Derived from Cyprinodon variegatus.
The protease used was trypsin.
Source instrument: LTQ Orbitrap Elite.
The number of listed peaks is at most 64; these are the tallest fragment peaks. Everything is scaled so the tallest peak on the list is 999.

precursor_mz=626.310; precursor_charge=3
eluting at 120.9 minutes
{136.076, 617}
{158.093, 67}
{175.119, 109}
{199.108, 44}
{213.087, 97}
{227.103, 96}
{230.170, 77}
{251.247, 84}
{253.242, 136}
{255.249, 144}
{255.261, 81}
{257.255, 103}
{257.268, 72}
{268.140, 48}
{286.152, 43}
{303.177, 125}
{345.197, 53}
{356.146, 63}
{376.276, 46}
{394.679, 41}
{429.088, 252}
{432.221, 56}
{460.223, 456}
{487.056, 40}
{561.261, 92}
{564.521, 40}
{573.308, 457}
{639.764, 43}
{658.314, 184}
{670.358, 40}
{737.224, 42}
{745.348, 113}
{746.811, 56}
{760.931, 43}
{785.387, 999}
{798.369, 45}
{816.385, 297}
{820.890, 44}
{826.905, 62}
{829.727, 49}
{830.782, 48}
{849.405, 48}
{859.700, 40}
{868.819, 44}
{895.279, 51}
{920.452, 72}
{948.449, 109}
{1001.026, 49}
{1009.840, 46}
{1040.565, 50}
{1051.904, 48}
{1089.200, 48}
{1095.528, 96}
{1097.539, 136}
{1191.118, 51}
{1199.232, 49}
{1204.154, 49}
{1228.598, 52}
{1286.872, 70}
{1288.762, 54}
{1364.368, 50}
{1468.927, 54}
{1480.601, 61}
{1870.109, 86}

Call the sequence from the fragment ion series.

Precursor at m/z 626.310 and 3+, hence neutral mass 1875.908 Da.

Starting from water plus a proton (19.018), the y series reads from the C-terminus:
y1 175.119: +156.101 = R
y2 303.177: +128.058 = Q
y3 432.221: +129.044 = E
y4 561.261: +129.040 = E
y5 658.314: +97.053 = P
y6 745.348: +87.034 = S
y7 816.385: +71.037 = A
From the last y ion to the whole peptide (MH+): 1060.53 = a gap (residues unknown)

b series, reading in from the N-terminus, initial value a proton (1.007):
b1 345.197: +344.190 = D with the terminal +229.16
b2 460.223: +115.026 = D
b3 573.308: +113.085 = L/I
b4 670.358: +97.050 = P
b5 785.387: +115.029 = D
b6 948.449: +163.062 = Y

b 948.449 plus y 816.385 differs from the neutral mass plus two protons by 113.09 = L/I

We match the spectrum to (tmt)-DDLPDYLASPEEQR, calculated mass 1875.905 Da. Note that the steps do not separate L from I.

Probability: 0.99
Ions assigned: 175.119 = y1, 303.177 = y2, 432.221 = y3, 561.261 = y4, 658.314 = y5, 745.348 = y6, 816.385 = y7, 345.197 = b1, 460.223 = b2, 573.308 = b3, 670.358 = b4, 785.387 = b5, 948.449 = b6, 158.093 = y1-NH3, 286.152 = y2-NH3, 798.369 = y7-H2O, 920.452 = a6, 199.108 = internal PE-CO, 213.087 = internal PD, 227.103 = internal PE, 356.146 = internal PEE, 136.076 = imm(Y), 230.170 = tag ion